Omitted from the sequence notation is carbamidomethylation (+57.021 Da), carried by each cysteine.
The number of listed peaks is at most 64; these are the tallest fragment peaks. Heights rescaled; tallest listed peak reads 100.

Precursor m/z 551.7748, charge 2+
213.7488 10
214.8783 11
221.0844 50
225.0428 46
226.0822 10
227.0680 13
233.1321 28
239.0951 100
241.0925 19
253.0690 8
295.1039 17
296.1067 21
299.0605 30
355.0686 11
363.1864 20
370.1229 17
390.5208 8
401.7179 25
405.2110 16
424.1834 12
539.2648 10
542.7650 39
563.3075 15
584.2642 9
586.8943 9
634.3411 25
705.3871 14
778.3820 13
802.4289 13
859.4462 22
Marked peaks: {"y3": 363.1864, "y4": 563.3075, "y5": 634.3411, "y6": 705.3871, "y7": 802.4289, "y7^2": 401.7179, "y8": 859.4462, "b2-H2O": 226.0822, "b2-NH3": 227.0680, "prec-H2O^2": 542.7650}
Likeliest peptide: QDGPAAK[Lactyl]SEK
Confidence: 0.90
Modified residues: lactylation on K7 | Molecular formula: C45H75N13O19 | Monoisotopic mass: 1101.5302 Da | Intensity explained: 31% | Bonds covered: 6 of 9 | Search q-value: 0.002 | Source protein: G-patch domain and KOW motifs-containing protein (GPKOW, Q92917) | Protein positions: 340-349 | Taxon: Homo sapiens

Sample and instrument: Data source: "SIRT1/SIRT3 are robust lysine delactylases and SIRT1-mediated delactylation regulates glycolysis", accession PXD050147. The sample was obtained from Homo sapiens. Peptides were produced with trypsin as the protease. The peptide ions were fragmented by HCD; the mass spectrometer was Q Exactive HF.